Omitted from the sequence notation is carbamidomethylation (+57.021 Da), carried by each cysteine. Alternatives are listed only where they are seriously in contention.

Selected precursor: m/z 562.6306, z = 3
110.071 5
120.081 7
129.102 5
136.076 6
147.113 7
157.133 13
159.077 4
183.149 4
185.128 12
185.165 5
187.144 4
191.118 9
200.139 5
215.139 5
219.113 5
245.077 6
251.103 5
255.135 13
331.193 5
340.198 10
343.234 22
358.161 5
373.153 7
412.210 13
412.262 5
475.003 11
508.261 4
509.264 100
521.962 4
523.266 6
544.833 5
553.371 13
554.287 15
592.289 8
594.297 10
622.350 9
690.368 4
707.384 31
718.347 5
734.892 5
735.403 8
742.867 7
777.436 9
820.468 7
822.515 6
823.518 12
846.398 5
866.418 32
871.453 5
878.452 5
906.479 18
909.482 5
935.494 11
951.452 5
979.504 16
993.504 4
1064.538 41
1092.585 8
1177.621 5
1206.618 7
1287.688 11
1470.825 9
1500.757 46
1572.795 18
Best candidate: IATGHNIIDELPPCK(+8.01)
Est. probability: 99%
Modifications: a heavy SILAC label on K15; Molecular formula: C67[13C]6H120N18[15N]2O23S; Matched intensity: 52%; Organism: Homo sapiens; Observed mass: 1684.870 Da
Fragment matches: 110.071 [H immonium] | 157.133 [a2] | 159.077 [internal TG] | 185.128 [b2] | 245.077 [internal DE] | 255.135 [y4 2+] | 358.161 [internal IDE] | 412.210 [y3] | 509.264 [y4] | 594.297 [b6] | 622.350 [y5] | 707.384 [b7] | 742.867 [y13-NH3 2+] | 820.468 [b8] | 866.418 [y7] | 935.494 [b9] | 979.504 [y8] | 1064.538 [b10] | 1092.585 [y9] | 1177.621 [b11] | 1206.618 [y10] | 1572.795 [y14]

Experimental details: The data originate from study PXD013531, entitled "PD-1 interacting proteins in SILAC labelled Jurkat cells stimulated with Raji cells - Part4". The origin of the sample is Homo sapiens. The proteins underwent trypsin digestion. The instrument in this experiment was Orbitrap Fusion Lumos. Fragment peaks have been charge-reduced to 1+ wherever their charge could be determined.